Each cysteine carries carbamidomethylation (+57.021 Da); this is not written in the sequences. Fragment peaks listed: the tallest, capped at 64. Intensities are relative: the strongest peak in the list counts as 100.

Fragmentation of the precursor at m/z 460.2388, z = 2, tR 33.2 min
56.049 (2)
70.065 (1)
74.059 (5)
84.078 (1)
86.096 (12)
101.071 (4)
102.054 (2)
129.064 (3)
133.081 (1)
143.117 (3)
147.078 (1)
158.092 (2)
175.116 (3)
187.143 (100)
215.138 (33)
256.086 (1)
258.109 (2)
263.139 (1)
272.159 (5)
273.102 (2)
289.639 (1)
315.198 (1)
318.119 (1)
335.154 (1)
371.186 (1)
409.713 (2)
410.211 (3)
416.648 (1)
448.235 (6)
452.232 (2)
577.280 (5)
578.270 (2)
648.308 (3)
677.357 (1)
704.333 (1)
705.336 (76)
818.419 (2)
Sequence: TLGAELCR (99%)
Modifications: only the fixed ones; Precursor error: +4.1 ppm; Matched intensity: 88%; Bonds covered: 7 of 7; Measured neutral mass: 918.463 Da; Order taken from the database: none
Peak assignments:
m/z 74.059: a1
m/z 86.096: immonium L/I
m/z 102.054: immonium E
m/z 158.092: y1-NH3
m/z 175.116: y1
m/z 187.143: a2
m/z 215.138: b2
m/z 258.109: GAE internal
m/z 272.159: b3
m/z 318.119: y2-NH3
m/z 335.154: y2
m/z 409.713: y7++
m/z 448.235: y3
m/z 577.280: y4
m/z 648.308: y5
m/z 705.336: y6
m/z 818.419: y7

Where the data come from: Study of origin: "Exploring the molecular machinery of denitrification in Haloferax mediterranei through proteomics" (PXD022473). The sample was sourced from Haloferax mediterranei ATCC 33500. Sample details: strain: R-4 (ATCC 33500); material: membrane fraction (detergent micelles); genotype: wild type; treatment: anaerobic with 50 mM nitrate (denitrifying); time: 6 days anaerobic incubation; medium: 20% salt water with 0.5% yeast extract; extract: Triton X-100 solubilised membrane proteins; method: reversed-phase peptide LC, positive ESI QTOF, Auto MS/MS. The proteins were cleaved with trypsin. The method of fragmentation was CID.